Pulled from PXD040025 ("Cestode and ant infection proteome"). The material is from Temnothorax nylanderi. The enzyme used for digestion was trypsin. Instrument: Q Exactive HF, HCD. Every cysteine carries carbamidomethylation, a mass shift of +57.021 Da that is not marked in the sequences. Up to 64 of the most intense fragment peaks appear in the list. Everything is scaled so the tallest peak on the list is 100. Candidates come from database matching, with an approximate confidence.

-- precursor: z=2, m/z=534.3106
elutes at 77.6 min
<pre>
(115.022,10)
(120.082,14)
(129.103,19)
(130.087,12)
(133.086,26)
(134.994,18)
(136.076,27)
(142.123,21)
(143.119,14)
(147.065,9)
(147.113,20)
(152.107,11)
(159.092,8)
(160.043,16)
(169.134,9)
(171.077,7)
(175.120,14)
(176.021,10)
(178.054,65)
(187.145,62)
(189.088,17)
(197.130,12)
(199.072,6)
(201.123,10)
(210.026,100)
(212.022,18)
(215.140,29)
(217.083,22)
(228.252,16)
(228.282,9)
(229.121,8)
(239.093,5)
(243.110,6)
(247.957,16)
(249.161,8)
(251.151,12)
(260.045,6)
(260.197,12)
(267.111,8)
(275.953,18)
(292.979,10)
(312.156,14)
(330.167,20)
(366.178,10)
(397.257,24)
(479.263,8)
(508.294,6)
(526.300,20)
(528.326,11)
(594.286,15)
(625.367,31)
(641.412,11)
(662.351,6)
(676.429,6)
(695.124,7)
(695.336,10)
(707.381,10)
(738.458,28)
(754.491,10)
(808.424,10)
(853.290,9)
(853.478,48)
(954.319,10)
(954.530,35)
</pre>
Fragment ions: 129.103 -> y1-H2O, 130.087 -> y1-NH3, 147.113 -> y1, 187.145 -> a2, 197.130 -> b2-H2O, 215.140 -> b2, 260.197 -> y2, 312.156 -> b3-H2O, 330.167 -> b3, 366.178 -> int(VEH), 397.257 -> y3, 479.263 -> int(LVEH), 508.294 -> y4-H2O, 526.300 -> y4, 625.367 -> y5, 738.458 -> y6, 808.424 -> b7, 853.478 -> y7, 954.530 -> y8
Sequence: LTDLVEHLK
Match confidence: 0.99
Chemical formula: C48H82N12O15
Monoisotopic mass: 1066.6023 Da
Share of listed intensity explained: 38%
Cleavages seen: 8 of 8
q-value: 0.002
Termini: one end was not made by the enzyme
Residues whose order the peaks leave open: none